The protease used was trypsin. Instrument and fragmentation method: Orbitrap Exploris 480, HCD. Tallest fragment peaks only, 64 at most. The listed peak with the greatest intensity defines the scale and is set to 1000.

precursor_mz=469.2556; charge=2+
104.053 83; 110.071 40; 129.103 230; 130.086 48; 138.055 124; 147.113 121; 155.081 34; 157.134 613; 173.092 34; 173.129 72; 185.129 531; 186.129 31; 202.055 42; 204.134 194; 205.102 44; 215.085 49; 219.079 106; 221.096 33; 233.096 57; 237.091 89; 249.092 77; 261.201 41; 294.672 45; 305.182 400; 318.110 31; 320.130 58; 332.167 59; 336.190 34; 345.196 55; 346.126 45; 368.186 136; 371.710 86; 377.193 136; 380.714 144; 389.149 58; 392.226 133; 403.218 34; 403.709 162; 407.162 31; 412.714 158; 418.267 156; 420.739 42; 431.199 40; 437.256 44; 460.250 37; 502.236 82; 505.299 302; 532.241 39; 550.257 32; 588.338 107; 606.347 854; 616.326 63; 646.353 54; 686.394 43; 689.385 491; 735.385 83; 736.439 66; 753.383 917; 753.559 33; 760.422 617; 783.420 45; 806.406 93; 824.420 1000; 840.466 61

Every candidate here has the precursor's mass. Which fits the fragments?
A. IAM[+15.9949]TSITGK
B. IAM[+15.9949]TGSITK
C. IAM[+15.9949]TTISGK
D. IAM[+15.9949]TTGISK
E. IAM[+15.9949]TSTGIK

A, i.e. IAM[+15.9949]TSITGK. Matched b and y fragment ions: 12 for A, 9 for B, 10 for C, 9 for D and 10 for E.

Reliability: 99%
Annotation:
104.053,immonium M
129.103,y1-H2O
130.086,y1-NH3
147.113,y1
157.134,a2
185.129,b2
204.134,y2
219.079,internal-AM[+15.9949]
221.096,internal-M[+15.9949]T-CO
249.092,internal-M[+15.9949]T
294.672,y6-H2O++
305.182,y3
320.130,internal-AM[+15.9949]T
332.167,b3
345.196,y7-CH4SO++
368.186,y7-H2O++
377.193,y7++
380.714,y8-CH4SO++
403.218,internal-TSIT
403.709,y8-H2O++
407.162,internal-AM[+15.9949]TS
412.714,y8++
418.267,y4
437.256,precursor-CH4SO++
460.250,precursor-H2O++
502.236,b5-H2O
505.299,y5
588.338,y6-H2O
606.347,y6
689.385,y7-CH4SO
753.383,y7
760.422,y8-CH4SO
806.406,y8-H2O
824.420,y8